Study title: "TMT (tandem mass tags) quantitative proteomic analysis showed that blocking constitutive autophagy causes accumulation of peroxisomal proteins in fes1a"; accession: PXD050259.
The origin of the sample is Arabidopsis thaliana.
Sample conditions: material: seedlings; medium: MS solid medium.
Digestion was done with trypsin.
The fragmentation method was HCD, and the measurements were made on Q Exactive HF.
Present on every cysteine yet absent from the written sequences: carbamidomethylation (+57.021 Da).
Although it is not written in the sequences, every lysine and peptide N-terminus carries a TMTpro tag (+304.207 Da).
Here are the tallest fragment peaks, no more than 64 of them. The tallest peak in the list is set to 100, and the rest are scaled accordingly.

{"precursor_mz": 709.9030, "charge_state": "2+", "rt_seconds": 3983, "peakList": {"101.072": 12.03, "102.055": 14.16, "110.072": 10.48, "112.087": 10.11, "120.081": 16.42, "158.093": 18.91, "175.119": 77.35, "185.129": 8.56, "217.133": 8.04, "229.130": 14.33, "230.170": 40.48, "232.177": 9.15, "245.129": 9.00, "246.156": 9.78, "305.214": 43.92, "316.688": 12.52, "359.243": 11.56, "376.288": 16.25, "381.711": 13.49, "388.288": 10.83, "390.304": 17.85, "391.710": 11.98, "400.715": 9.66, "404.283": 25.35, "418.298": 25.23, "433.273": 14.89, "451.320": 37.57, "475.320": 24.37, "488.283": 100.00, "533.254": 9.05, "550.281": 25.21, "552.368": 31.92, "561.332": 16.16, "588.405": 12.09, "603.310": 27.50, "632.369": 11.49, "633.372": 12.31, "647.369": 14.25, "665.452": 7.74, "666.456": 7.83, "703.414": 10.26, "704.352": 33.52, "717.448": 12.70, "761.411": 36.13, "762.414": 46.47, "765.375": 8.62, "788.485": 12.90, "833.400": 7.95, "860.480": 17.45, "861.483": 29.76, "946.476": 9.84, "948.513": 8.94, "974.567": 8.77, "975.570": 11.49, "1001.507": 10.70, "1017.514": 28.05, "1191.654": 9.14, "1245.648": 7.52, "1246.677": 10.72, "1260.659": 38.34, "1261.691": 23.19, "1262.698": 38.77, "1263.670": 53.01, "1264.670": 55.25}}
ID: IGPMLN(deam)ELAR, confident
Calculated monoisotopic mass: 1417.7924 Da
Precursor mass error: -0.7 ppm
Intensity explained: 31%
Bond coverage: 8 of 9
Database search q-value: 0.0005
Peak assignments:
488.283 y4
175.119 y1
305.214 whole tag
603.310 y5
418.298 b1
475.320 b2
158.093 y1-NH3
390.304 a1
229.130 y2-NH3
102.055 immonium E
359.243 y3
1001.507 y9
703.414 b4
112.087 immonium R-NH3
246.156 y2